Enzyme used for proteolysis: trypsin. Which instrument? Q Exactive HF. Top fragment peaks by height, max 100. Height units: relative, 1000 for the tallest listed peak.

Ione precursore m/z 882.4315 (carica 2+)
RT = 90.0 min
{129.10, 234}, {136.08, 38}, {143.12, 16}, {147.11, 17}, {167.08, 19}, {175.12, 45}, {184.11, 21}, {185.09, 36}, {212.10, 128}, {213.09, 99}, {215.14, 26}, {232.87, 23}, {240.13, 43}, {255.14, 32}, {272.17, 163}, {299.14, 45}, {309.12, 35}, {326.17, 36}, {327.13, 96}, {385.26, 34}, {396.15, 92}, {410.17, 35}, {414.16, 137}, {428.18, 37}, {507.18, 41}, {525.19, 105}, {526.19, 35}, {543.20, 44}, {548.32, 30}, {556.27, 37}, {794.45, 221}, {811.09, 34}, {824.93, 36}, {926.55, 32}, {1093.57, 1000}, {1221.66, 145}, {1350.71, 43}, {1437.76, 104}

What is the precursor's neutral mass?
1762.848 Da. Working: subtract the proton mass 1.00728 from the m/z, then multiply by 2.

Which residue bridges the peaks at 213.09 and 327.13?
A difference of 114.04 is observed; it matches asparagine (N), residue mass 114.04.

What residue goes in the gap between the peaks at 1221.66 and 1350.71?
Spacing 129.05 -> glutamate (E), residue mass 129.04.

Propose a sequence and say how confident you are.
DPNSEKPSDFVYLPR
How sure: 0.99

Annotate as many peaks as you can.
175.12 y(1) | 272.17 y(2) | 385.26 y(3) | 548.32 y(4) | 794.45 y(6) | 1093.57 y(9) | 1221.66 y(10) | 1350.71 y(11) | 213.09 b(2) | 327.13 b(3) | 414.16 b(4) | 543.20 b(5) | 255.14 y(2)-NH3 | 309.12 b(3)-H2O | 396.15 b(4)-H2O | 525.19 b(5)-H2O | 185.09 a(2) | 299.14 a(3) | 184.11 int PN-CO | 212.10 int PN | 428.18 int PNSE | 556.27 int PNSEK | 136.08 immonium Y

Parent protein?
Linoleate 9S-lipoxygenase-4 (LOX1.5, P38417), residues 241 to 255 (shared; other genes: 6).

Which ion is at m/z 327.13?
m/z 327.13, ion b(3), the first 3 residues (DPN), charge 1+.

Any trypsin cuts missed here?
Zero missed sites.